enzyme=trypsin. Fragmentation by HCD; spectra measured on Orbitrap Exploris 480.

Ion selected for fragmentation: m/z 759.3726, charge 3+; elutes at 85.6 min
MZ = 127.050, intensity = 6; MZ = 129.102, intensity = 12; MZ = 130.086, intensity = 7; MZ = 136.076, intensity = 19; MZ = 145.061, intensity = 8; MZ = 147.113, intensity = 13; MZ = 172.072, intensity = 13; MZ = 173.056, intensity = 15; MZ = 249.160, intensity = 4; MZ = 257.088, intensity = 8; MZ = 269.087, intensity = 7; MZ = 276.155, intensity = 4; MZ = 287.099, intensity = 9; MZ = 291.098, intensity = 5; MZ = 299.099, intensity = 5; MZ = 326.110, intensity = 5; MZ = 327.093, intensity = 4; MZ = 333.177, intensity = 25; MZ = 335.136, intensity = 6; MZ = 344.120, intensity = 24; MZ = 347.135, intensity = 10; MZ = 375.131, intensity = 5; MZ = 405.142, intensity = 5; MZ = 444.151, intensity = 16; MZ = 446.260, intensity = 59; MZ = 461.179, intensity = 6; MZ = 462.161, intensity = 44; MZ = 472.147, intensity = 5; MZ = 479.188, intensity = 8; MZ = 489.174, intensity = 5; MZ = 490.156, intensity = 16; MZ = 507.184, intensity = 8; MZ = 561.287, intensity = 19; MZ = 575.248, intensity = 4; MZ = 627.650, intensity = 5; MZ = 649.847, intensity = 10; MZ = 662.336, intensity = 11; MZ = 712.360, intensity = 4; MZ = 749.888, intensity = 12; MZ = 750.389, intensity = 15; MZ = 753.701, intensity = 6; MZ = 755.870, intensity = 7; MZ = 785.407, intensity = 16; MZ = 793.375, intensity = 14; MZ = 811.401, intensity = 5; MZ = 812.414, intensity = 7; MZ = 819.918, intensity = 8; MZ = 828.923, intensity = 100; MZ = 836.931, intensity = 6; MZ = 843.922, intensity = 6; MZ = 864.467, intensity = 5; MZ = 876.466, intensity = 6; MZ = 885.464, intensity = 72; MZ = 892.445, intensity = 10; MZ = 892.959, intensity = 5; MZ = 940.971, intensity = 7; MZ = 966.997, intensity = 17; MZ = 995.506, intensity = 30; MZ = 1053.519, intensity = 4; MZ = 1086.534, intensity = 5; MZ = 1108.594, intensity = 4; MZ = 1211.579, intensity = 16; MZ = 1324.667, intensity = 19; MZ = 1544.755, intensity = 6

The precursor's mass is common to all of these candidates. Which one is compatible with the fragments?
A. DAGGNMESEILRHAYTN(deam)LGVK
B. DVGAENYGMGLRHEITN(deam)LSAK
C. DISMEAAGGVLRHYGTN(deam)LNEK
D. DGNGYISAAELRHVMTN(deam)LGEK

Final answer: D, DGNGYISAAELRHVMTN(deam)LGEK.

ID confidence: firm
What each peak is: y1 147.11; y2 276.16; y3 333.18; y4 446.26; y5 561.29; y6 662.34; y7 793.38; y8 892.45; y11²⁺ 649.85; y13²⁺ 749.89; y14²⁺ 785.41; y15²⁺ 828.92; y16²⁺ 885.46; y17²⁺ 967.00; y18²⁺ 995.51; b2 173.06; b3 287.10; b4 344.12; b5 507.18; y1-H2O 129.10; y1-NH3 130.09; y15-H2O²⁺ 819.92; y16-H2O²⁺ 876.47; b3-H2O 269.09; b4-H2O 326.11; b4-NH3 327.09; b5-H2O 489.17; b5-NH3 490.16; a2 145.06; a5 479.19; precursor-NH3³⁺ 753.70; int(GN) 172.07; int(NGY) 335.14; immonium Y 136.08; y13²⁺ 13C 750.39